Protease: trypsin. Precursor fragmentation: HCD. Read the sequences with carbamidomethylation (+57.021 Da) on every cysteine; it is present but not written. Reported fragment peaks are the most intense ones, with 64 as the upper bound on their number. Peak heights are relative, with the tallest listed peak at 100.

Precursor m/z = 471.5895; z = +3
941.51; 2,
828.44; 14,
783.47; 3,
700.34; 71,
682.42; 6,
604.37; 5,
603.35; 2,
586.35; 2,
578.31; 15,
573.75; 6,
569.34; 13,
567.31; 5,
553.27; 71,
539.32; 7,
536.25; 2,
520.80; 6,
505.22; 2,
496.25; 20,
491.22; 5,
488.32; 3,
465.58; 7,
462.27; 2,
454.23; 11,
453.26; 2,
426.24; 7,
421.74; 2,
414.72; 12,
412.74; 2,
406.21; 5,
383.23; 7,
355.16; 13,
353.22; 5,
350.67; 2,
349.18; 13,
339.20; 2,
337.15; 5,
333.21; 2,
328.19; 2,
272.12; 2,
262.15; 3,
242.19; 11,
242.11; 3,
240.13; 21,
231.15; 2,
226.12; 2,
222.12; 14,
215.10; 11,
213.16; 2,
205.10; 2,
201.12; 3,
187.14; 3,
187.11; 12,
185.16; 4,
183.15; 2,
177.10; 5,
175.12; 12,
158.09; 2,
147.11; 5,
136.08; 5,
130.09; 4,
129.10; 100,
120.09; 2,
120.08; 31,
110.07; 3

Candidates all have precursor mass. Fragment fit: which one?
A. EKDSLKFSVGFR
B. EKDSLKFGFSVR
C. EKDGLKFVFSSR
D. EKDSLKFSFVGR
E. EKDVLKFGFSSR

E, i.e. EKDVLKFGFSSR. Matches (b and y ions) = 3 for A, 3 for B, 6 for C, 3 for D and 12 for E.

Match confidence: 99%
Interpreted peaks: {"120.08": "immonium F", "158.09": "y1-NH3", "175.12": "y1", "177.10": "internal FG-CO", "185.16": "internal VL-CO", "187.11": "internal DV-CO", "205.10": "internal FG", "213.16": "internal VL", "215.10": "internal DV", "240.13": "b2-H2O", "242.19": "internal LK", "262.15": "y2", "328.19": "internal DVL", "349.18": "y3", "350.67": "y6^2", "355.16": "b3-H2O", "406.21": "y7-NH3^2", "414.72": "y7^2", "421.74": "b7-H2O^2", "454.23": "b4-H2O", "465.58": "precursor-H2O^3", "496.25": "y4", "520.80": "y9^2", "536.25": "y5-NH3", "553.27": "y5", "567.31": "b5-H2O", "578.31": "y10^2", "700.34": "y6", "828.44": "y7", "941.51": "y8"}